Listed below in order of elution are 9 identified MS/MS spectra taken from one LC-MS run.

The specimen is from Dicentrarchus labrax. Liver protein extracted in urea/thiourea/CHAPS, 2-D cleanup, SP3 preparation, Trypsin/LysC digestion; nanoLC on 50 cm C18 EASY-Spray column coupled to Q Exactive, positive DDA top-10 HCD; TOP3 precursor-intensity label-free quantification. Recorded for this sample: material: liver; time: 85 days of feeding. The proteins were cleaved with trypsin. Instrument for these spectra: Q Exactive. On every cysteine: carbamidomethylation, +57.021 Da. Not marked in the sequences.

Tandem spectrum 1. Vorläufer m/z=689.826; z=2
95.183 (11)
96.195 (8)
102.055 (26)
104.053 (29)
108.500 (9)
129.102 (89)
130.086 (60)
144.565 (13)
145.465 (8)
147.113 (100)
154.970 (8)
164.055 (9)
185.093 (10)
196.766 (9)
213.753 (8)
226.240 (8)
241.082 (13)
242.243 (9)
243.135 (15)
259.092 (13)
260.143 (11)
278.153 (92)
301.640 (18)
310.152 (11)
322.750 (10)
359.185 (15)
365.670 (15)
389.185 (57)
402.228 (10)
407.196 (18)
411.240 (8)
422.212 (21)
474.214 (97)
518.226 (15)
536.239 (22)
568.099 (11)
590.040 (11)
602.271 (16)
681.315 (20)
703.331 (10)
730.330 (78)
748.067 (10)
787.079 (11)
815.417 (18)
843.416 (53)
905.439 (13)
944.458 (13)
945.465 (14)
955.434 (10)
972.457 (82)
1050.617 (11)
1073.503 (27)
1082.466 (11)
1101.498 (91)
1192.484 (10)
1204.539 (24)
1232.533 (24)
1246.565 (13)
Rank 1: RAMDQQLEEMK
Posterior probability: 99%
Other candidates: nothing close
Peaks accounted for:
95.183 (11) unassigned
96.195 (8) unassigned
102.055 (26) E immonium
104.053 (29) M immonium
108.500 (9) unassigned
129.102 (89) y1-18
130.086 (60) y1-17
144.565 (13) unassigned
145.465 (8) unassigned
147.113 (100) y1
154.970 (8) unassigned
164.055 (9) unassigned
185.093 (10) unassigned
196.766 (9) unassigned
213.753 (8) unassigned
226.240 (8) unassigned
241.082 (13) int. EE-18
242.243 (9) unassigned
243.135 (15) int. LE
259.092 (13) int. EE
260.143 (11) y2-18
278.153 (92) y2
301.640 (18) b5^2
310.152 (11) unassigned
322.750 (10) unassigned
359.185 (15) b3
365.670 (15) b6^2
389.185 (57) y3-18
402.228 (10) unassigned
407.196 (18) y3
411.240 (8) unassigned
422.212 (21) b7^2
474.214 (97) b4
518.226 (15) y4-18
536.239 (22) y4
568.099 (11) unassigned
590.040 (11) unassigned
602.271 (16) b5
681.315 (20) prec-17^2
703.331 (10) unassigned
730.330 (78) b6
748.067 (10) unassigned
787.079 (11) unassigned
815.417 (18) a7
843.416 (53) b7
905.439 (13) y7
944.458 (13) a8
945.465 (14) a8 isotope
955.434 (10) b8-17
972.457 (82) b8
1050.617 (11) unassigned
1073.503 (27) a9
1082.466 (11) unassigned
1101.498 (91) b9
1192.484 (10) unassigned
1204.539 (24) y10-18
1232.533 (24) b10
1246.565 (13) unassigned

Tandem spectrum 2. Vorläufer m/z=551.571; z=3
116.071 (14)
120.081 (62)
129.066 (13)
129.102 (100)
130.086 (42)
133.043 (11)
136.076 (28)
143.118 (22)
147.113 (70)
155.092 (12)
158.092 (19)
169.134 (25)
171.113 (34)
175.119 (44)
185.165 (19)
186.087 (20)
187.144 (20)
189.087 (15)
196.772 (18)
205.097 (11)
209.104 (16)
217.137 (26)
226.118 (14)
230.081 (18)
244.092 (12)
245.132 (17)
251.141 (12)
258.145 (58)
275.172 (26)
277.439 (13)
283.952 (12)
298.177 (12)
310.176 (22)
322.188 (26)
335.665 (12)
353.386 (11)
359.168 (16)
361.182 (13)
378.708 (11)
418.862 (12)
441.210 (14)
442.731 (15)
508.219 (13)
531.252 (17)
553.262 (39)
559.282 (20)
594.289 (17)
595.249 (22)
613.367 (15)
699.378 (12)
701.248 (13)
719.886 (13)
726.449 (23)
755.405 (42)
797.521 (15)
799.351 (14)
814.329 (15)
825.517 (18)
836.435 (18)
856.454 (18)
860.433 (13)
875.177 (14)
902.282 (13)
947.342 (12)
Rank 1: ANAHCM[Oxidation]LMNFGDQK
Posterior probability: 90%
Other candidates: nothing close
Peaks accounted for:
116.071 (14) unassigned
120.081 (62) F immonium
129.066 (13) unassigned
129.102 (100) y1-18
130.086 (42) y1-17
133.043 (11) C(cam) immonium
136.076 (28) unassigned
143.118 (22) unassigned
147.113 (70) y1
155.092 (12) unassigned
158.092 (19) a2
169.134 (25) unassigned
171.113 (34) unassigned
175.119 (44) unassigned
185.165 (19) unassigned
186.087 (20) b2
187.144 (20) unassigned
189.087 (15) unassigned
196.772 (18) unassigned
205.097 (11) unassigned
209.104 (16) unassigned
217.137 (26) unassigned
226.118 (14) unassigned
230.081 (18) unassigned
244.092 (12) unassigned
245.132 (17) unassigned
251.141 (12) unassigned
258.145 (58) y2-17
275.172 (26) y2
277.439 (13) unassigned
283.952 (12) unassigned
298.177 (12) unassigned
310.176 (22) unassigned
322.188 (26) unassigned
335.665 (12) unassigned
353.386 (11) unassigned
359.168 (16) unassigned
361.182 (13) unassigned
378.708 (11) unassigned
418.862 (12) unassigned
441.210 (14) unassigned
442.731 (15) unassigned
508.219 (13) unassigned
531.252 (17) unassigned
553.262 (39) unassigned
559.282 (20) unassigned
594.289 (17) y5
595.249 (22) unassigned
613.367 (15) unassigned
699.378 (12) unassigned
701.248 (13) b6
719.886 (13) unassigned
726.449 (23) unassigned
755.405 (42) unassigned
797.521 (15) unassigned
799.351 (14) unassigned
814.329 (15) b7
825.517 (18) unassigned
836.435 (18) unassigned
856.454 (18) unassigned
860.433 (13) unassigned
875.177 (14) unassigned
902.282 (13) unassigned
947.342 (12) unassigned

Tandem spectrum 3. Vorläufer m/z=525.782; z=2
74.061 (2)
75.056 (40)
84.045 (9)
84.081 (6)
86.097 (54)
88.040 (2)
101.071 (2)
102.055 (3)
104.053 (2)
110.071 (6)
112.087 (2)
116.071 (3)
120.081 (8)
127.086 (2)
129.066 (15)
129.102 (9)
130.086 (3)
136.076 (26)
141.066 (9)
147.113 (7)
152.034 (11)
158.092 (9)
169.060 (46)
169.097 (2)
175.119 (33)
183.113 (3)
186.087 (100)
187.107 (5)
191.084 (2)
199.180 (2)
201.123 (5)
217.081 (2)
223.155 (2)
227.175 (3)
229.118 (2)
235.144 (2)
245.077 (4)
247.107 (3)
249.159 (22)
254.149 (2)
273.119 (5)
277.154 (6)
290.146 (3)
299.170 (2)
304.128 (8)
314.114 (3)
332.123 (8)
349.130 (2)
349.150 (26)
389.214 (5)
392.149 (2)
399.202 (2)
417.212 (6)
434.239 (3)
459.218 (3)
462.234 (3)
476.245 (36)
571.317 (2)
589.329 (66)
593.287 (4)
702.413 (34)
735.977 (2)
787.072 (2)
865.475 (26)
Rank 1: GQYILSVDR
Posterior probability: 99%
Other candidates: nothing close
Peaks accounted for:
74.061 (2) unassigned
75.056 (40) unassigned
84.045 (9) Q-17 immonium
84.081 (6) unassigned
86.097 (54) L/I immonium
88.040 (2) D immonium
101.071 (2) Q immonium
102.055 (3) unassigned
104.053 (2) unassigned
110.071 (6) unassigned
112.087 (2) R-17 immonium
116.071 (3) unassigned
120.081 (8) unassigned
127.086 (2) unassigned
129.066 (15) unassigned
129.102 (9) unassigned
130.086 (3) unassigned
136.076 (26) Y immonium
141.066 (9) unassigned
147.113 (7) unassigned
152.034 (11) unassigned
158.092 (9) a2
169.060 (46) b2-17
169.097 (2) int. SV-18
175.119 (33) y1
183.113 (3) int. LS-18
186.087 (100) b2
187.107 (5) int. SV
191.084 (2) unassigned
199.180 (2) int. IL-28
201.123 (5) int. LS
217.081 (2) unassigned
223.155 (2) unassigned
227.175 (3) int. IL
229.118 (2) unassigned
235.144 (2) unassigned
245.077 (4) unassigned
247.107 (3) unassigned
249.159 (22) int. YI-28
254.149 (2) unassigned
273.119 (5) y2-17
277.154 (6) int. YI
290.146 (3) y2
299.170 (2) unassigned
304.128 (8) unassigned
314.114 (3) unassigned
332.123 (8) b3-17
349.130 (2) unassigned
349.150 (26) b3
389.214 (5) y3
392.149 (2) unassigned
399.202 (2) unassigned
417.212 (6) unassigned
434.239 (3) a4
459.218 (3) y4-17
462.234 (3) b4
476.245 (36) y4
571.317 (2) y5-18
589.329 (66) y5
593.287 (4) unassigned
702.413 (34) y6
735.977 (2) unassigned
787.072 (2) unassigned
865.475 (26) y7

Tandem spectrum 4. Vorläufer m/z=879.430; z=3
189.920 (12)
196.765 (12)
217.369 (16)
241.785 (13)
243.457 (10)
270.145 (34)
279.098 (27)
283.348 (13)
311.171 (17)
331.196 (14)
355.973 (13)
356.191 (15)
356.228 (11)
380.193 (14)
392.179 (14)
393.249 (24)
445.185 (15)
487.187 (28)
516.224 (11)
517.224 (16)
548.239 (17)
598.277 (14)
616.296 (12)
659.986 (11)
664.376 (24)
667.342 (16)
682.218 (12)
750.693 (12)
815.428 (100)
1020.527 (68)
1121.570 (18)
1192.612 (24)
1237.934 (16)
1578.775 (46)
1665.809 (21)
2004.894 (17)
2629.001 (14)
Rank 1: YDIPATPAAASPAMSATPMQPVHSPK
Posterior probability: 90%
Other candidates: nothing close
Peaks accounted for:
189.920 (12) unassigned
196.765 (12) unassigned
217.369 (16) unassigned
241.785 (13) unassigned
243.457 (10) unassigned
270.145 (34) int. PAT
279.098 (27) b2
283.348 (13) unassigned
311.171 (17) int. PAAA
331.196 (14) y3
355.973 (13) unassigned
356.191 (15) unassigned
356.228 (11) unassigned
380.193 (14) unassigned
392.179 (14) b3
393.249 (24) unassigned
445.185 (15) unassigned
487.187 (28) unassigned
516.224 (11) unassigned
517.224 (16) unassigned
548.239 (17) unassigned
598.277 (14) unassigned
616.296 (12) unassigned
659.986 (11) unassigned
664.376 (24) y6
667.342 (16) unassigned
682.218 (12) unassigned
750.693 (12) unassigned
815.428 (100) unassigned
1020.527 (68) y9
1121.570 (18) y10
1192.612 (24) y11
1237.934 (16) unassigned
1578.775 (46) y15
1665.809 (21) y16
2004.894 (17) unassigned
2629.001 (14) unassigned

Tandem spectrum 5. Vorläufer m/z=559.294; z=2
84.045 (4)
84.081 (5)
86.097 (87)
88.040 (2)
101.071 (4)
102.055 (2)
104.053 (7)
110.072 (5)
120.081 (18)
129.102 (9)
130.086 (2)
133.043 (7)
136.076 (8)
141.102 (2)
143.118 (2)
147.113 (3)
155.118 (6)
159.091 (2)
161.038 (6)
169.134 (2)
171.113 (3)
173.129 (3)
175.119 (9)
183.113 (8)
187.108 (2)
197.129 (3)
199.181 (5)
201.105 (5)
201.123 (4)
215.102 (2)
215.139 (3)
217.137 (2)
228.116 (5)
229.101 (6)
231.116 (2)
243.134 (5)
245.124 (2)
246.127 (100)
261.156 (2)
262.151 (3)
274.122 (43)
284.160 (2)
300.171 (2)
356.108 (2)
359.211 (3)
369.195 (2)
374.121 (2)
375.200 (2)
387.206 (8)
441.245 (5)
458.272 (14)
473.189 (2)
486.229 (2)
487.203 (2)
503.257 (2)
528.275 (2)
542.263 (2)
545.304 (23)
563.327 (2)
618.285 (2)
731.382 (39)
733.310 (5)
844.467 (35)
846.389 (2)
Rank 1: CIIWSPVSR
Posterior probability: 99%
Other candidates: nothing close
Peaks accounted for:
84.045 (4) unassigned
84.081 (5) unassigned
86.097 (87) L/I immonium
88.040 (2) unassigned
101.071 (4) unassigned
102.055 (2) unassigned
104.053 (7) unassigned
110.072 (5) unassigned
120.081 (18) unassigned
129.102 (9) unassigned
130.086 (2) unassigned
133.043 (7) a1
136.076 (8) unassigned
141.102 (2) unassigned
143.118 (2) unassigned
147.113 (3) unassigned
155.118 (6) unassigned
159.091 (2) W immonium
161.038 (6) unassigned
169.134 (2) int. PV-28
171.113 (3) unassigned
173.129 (3) unassigned
175.119 (9) y1
183.113 (8) unassigned
187.108 (2) int. VS
197.129 (3) int. PV
199.181 (5) unassigned
201.105 (5) unassigned
201.123 (4) unassigned
215.102 (2) unassigned
215.139 (3) unassigned
217.137 (2) unassigned
228.116 (5) unassigned
229.101 (6) unassigned
231.116 (2) unassigned
243.134 (5) unassigned
245.124 (2) y2-17
246.127 (100) a2
261.156 (2) unassigned
262.151 (3) y2
274.122 (43) b2
284.160 (2) int. SPV
300.171 (2) int. IW
356.108 (2) unassigned
359.211 (3) a3
369.195 (2) b3-18
374.121 (2) unassigned
375.200 (2) unassigned
387.206 (8) b3
441.245 (5) y4-17
458.272 (14) y4
473.189 (2) unassigned
486.229 (2) unassigned
487.203 (2) unassigned
503.257 (2) unassigned
528.275 (2) y5-17
542.263 (2) unassigned
545.304 (23) y5
563.327 (2) unassigned
618.285 (2) unassigned
731.382 (39) y6
733.310 (5) unassigned
844.467 (35) y7
846.389 (2) unassigned

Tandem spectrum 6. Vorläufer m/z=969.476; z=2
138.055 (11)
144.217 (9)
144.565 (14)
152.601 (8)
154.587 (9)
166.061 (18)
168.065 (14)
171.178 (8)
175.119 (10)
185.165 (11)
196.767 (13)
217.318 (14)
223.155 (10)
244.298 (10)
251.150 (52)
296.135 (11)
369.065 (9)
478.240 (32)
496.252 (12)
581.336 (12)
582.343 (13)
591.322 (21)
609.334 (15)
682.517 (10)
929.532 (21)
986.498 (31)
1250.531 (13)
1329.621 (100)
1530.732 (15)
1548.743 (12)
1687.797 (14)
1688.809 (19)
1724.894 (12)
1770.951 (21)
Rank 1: IHGTSIPMDGEYLTFTR
Posterior probability: 90%
Other candidates: nothing close
Peaks accounted for:
138.055 (11) unassigned
144.217 (9) unassigned
144.565 (14) unassigned
152.601 (8) unassigned
154.587 (9) unassigned
166.061 (18) unassigned
168.065 (14) unassigned
171.178 (8) unassigned
175.119 (10) y1
185.165 (11) unassigned
196.767 (13) unassigned
217.318 (14) unassigned
223.155 (10) a2
244.298 (10) unassigned
251.150 (52) b2
296.135 (11) int. HGT
369.065 (9) unassigned
478.240 (32) b5-18
496.252 (12) b5
581.336 (12) unassigned
582.343 (13) unassigned
591.322 (21) b6-18
609.334 (15) b6
682.517 (10) unassigned
929.532 (21) unassigned
986.498 (31) y8
1250.531 (13) unassigned
1329.621 (100) y11
1530.732 (15) unassigned
1548.743 (12) unassigned
1687.797 (14) y15
1688.809 (19) y15 isotope
1724.894 (12) unassigned
1770.951 (21) unassigned

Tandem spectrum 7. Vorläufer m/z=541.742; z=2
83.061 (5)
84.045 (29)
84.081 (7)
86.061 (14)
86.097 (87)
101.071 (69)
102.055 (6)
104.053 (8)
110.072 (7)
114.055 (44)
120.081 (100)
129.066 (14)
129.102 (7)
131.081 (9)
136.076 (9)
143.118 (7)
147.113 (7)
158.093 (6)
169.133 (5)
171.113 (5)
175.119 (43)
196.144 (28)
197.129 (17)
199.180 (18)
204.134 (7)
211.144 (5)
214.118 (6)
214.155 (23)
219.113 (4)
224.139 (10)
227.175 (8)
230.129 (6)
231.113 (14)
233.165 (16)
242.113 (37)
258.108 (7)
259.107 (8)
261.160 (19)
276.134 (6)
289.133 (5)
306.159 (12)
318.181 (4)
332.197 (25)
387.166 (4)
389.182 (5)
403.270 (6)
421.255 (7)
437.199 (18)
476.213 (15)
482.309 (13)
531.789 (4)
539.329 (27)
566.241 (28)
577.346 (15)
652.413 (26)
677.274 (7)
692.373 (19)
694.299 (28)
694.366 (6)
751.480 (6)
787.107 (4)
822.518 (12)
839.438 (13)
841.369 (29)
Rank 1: [Acetyl]-AQFQEMMR
Posterior probability: 99%
Other candidates: nothing close
Peaks accounted for:
83.061 (5) unassigned
84.045 (29) E-18 immonium
84.081 (7) unassigned
86.061 (14) a1
86.097 (87) unassigned
101.071 (69) Q immonium
102.055 (6) E immonium
104.053 (8) M immonium
110.072 (7) unassigned
114.055 (44) b1
120.081 (100) F immonium
129.066 (14) unassigned
129.102 (7) unassigned
131.081 (9) unassigned
136.076 (9) unassigned
143.118 (7) unassigned
147.113 (7) unassigned
158.093 (6) y1-17
169.133 (5) unassigned
171.113 (5) unassigned
175.119 (43) y1
196.144 (28) unassigned
197.129 (17) unassigned
199.180 (18) unassigned
204.134 (7) unassigned
211.144 (5) unassigned
214.118 (6) a2
214.155 (23) unassigned
219.113 (4) unassigned
224.139 (10) unassigned
227.175 (8) unassigned
230.129 (6) unassigned
231.113 (14) unassigned
233.165 (16) unassigned
242.113 (37) b2
258.108 (7) unassigned
259.107 (8) unassigned
261.160 (19) unassigned
276.134 (6) unassigned
289.133 (5) y2-17
306.159 (12) y2
318.181 (4) unassigned
332.197 (25) unassigned
387.166 (4) unassigned
389.182 (5) b3
403.270 (6) unassigned
421.255 (7) unassigned
437.199 (18) y3
476.213 (15) y7-18^2
482.309 (13) unassigned
531.789 (4) unassigned
539.329 (27) unassigned
566.241 (28) y4
577.346 (15) unassigned
652.413 (26) unassigned
677.274 (7) y5-17
692.373 (19) unassigned
694.299 (28) y5
694.366 (6) unassigned
751.480 (6) unassigned
787.107 (4) unassigned
822.518 (12) unassigned
839.438 (13) unassigned
841.369 (29) y6

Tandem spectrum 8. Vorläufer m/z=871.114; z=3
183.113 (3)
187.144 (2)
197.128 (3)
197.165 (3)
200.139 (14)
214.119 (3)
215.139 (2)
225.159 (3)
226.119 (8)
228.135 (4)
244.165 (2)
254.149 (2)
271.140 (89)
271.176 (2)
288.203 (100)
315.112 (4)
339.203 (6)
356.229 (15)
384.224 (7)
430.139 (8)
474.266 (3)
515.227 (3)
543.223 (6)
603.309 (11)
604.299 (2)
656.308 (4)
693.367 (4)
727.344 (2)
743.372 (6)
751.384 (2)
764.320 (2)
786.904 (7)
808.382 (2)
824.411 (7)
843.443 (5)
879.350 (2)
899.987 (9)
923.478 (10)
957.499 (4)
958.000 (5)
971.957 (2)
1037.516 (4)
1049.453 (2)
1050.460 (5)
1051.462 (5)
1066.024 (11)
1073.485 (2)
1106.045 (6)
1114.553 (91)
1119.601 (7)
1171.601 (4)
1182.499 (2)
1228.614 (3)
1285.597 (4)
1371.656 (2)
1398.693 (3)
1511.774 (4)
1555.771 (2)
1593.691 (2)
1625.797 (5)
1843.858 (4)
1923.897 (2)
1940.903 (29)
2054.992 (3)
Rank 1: GVNLPGCDLIALQAVSERDEADLR
Posterior probability: 99%
Other candidates: nothing close
Peaks accounted for:
183.113 (3) unassigned
187.144 (2) unassigned
197.128 (3) unassigned
197.165 (3) unassigned
200.139 (14) int. NL-28
214.119 (3) int. VN
215.139 (2) unassigned
225.159 (3) unassigned
226.119 (8) unassigned
228.135 (4) int. NL
244.165 (2) unassigned
254.149 (2) unassigned
271.140 (89) b3
271.176 (2) y2-17
288.203 (100) y2
315.112 (4) int. PGC
339.203 (6) unassigned
356.229 (15) a4
384.224 (7) b4
430.139 (8) int. PGCD
474.266 (3) y4
515.227 (3) unassigned
543.223 (6) int. PGCDL
603.309 (11) y5
604.299 (2) unassigned
656.308 (4) int. PGCDLI
693.367 (4) unassigned
727.344 (2) unassigned
743.372 (6) unassigned
751.384 (2) y13^2
764.320 (2) unassigned
786.904 (7) y14^2
808.382 (2) unassigned
824.411 (7) unassigned
843.443 (5) y15^2
879.350 (2) unassigned
899.987 (9) y16^2
923.478 (10) unassigned
957.499 (4) y17^2
958.000 (5) y17^2 isotope
971.957 (2) unassigned
1037.516 (4) y18^2
1049.453 (2) unassigned
1050.460 (5) unassigned
1051.462 (5) unassigned
1066.024 (11) y19^2
1073.485 (2) y9-17
1106.045 (6) y20-17^2
1114.553 (91) y20^2
1119.601 (7) unassigned
1171.601 (4) unassigned
1182.499 (2) unassigned
1228.614 (3) unassigned
1285.597 (4) unassigned
1371.656 (2) y12-17
1398.693 (3) unassigned
1511.774 (4) unassigned
1555.771 (2) y14-17
1593.691 (2) unassigned
1625.797 (5) unassigned
1843.858 (4) unassigned
1923.897 (2) unassigned
1940.903 (29) unassigned
2054.992 (3) unassigned

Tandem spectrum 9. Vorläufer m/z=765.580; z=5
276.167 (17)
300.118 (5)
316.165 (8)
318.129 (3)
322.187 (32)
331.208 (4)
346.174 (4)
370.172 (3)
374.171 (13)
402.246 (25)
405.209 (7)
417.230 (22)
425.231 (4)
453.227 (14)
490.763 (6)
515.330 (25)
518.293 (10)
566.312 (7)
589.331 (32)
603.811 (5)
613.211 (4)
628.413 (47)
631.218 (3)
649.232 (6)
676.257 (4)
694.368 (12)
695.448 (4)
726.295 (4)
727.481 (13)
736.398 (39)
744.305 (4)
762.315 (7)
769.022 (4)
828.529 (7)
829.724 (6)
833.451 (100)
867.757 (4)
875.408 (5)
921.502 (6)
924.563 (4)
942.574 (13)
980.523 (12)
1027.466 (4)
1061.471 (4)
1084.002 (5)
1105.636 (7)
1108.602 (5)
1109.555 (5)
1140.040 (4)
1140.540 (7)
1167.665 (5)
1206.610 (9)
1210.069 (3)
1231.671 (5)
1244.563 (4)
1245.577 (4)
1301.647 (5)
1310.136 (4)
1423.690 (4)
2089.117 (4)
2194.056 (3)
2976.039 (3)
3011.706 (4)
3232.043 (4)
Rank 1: AHLMIQPLGFHTPECNHTGYLSLPEFPFALETR
Posterior probability: 90%
Other candidates: nothing close
Peaks accounted for:
276.167 (17) y2
300.118 (5) unassigned
316.165 (8) int. PFA
318.129 (3) unassigned
322.187 (32) b3
331.208 (4) unassigned
346.174 (4) unassigned
370.172 (3) unassigned
374.171 (13) int. PEF
402.246 (25) unassigned
405.209 (7) y3
417.230 (22) y7^2
425.231 (4) a4
453.227 (14) b4
490.763 (6) y8^2
515.330 (25) unassigned
518.293 (10) y4
566.312 (7) b5
589.331 (32) y5
603.811 (5) y10^2
613.211 (4) unassigned
628.413 (47) unassigned
631.218 (3) unassigned
649.232 (6) unassigned
676.257 (4) unassigned
694.368 (12) b6
695.448 (4) unassigned
726.295 (4) unassigned
727.481 (13) unassigned
736.398 (39) y6
744.305 (4) unassigned
762.315 (7) unassigned
769.022 (4) b20^3
828.529 (7) unassigned
829.724 (6) unassigned
833.451 (100) y7
867.757 (4) unassigned
875.408 (5) unassigned
921.502 (6) unassigned
924.563 (4) unassigned
942.574 (13) unassigned
980.523 (12) y8
1027.466 (4) unassigned
1061.471 (4) unassigned
1084.002 (5) unassigned
1105.636 (7) unassigned
1108.602 (5) b10
1109.555 (5) y9
1140.040 (4) unassigned
1140.540 (7) unassigned
1167.665 (5) unassigned
1206.610 (9) y10
1210.069 (3) unassigned
1231.671 (5) unassigned
1244.563 (4) unassigned
1245.577 (4) unassigned
1301.647 (5) unassigned
1310.136 (4) unassigned
1423.690 (4) unassigned
2089.117 (4) unassigned
2194.056 (3) unassigned
2976.039 (3) unassigned
3011.706 (4) unassigned
3232.043 (4) unassigned
Apparently also in the isolation window: STESDEIIEGEYNTVLIAVGR, 3+, precursor 765.72. Ions: 318.129 -> b3; 331.208 -> y3; 402.246 -> y4; 515.330 -> y5; 628.413 -> y6; 649.232 -> b6; 727.481 -> y7; 762.315 -> b7; 828.529 -> y8; 942.574 -> y9; 1105.636 -> y10